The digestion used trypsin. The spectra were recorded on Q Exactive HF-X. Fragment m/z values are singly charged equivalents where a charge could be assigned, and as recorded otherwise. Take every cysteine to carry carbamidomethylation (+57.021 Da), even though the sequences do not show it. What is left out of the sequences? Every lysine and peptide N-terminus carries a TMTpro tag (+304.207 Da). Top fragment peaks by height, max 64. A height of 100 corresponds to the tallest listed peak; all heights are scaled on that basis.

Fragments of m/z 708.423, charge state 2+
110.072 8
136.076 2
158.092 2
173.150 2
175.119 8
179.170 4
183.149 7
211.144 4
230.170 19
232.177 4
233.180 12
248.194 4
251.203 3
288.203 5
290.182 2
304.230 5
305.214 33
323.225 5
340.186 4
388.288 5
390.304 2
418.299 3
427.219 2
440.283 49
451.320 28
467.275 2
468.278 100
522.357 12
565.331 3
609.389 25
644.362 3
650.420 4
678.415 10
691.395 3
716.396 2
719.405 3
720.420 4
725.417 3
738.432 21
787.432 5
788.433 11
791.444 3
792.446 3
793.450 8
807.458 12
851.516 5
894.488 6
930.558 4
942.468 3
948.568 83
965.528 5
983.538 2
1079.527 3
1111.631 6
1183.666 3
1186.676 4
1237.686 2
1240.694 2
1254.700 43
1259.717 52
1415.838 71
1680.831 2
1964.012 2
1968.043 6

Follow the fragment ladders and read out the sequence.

At charge 2+, a precursor m/z of 708.423 gives a neutral mass of 1414.831 Da.

The y ions, taken from the C-terminus, build up from water plus a proton (19.018):
y1 451.320: +432.302 = K(+304.21)
y2 522.357: +71.037 = A
y3 609.389: +87.032 = S
y4 738.432: +129.043 = E
y5 851.516: +113.084 = L/I
y6 948.568: +97.052 = P
Difference between MH+ and the last y ion: 467.27 = Y with the terminal +304.21

From a start of one proton (1.007), the b ions read from the N-terminal end:
b1 468.278: +467.271 = Y with the terminal +304.21
b2 565.331: +97.053 = P
b3 678.415: +113.084 = L/I
b4 807.458: +129.043 = E
b5 894.488: +87.030 = S
b6 965.528: +71.040 = A
Delta mass, final b ion to full peptide (MH+ minus water): 432.30 = K(+304.21)

The matching peptide is YPIESAK; 1414.832 Da is its calculated mass. The steps do not tell L from I, so the letters chosen there are not shown by the ladders.

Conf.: almost certain
Fragment assignments: y1 451.320, y2 522.357, y3 609.389, y4 738.432, y5 851.516, y6 948.568, b1 468.278, b2 565.331, b3 678.415, b4 807.458, b5 894.488, b6 965.528, y4-H2O 720.420, y6-H2O 930.558, a1 440.283, a3 650.420, prec 1415.838, int PI-CO 183.149, int PI 211.144, int PIE 340.186, int PIES 427.219, Y immonium 136.076, cleaved tag 305.214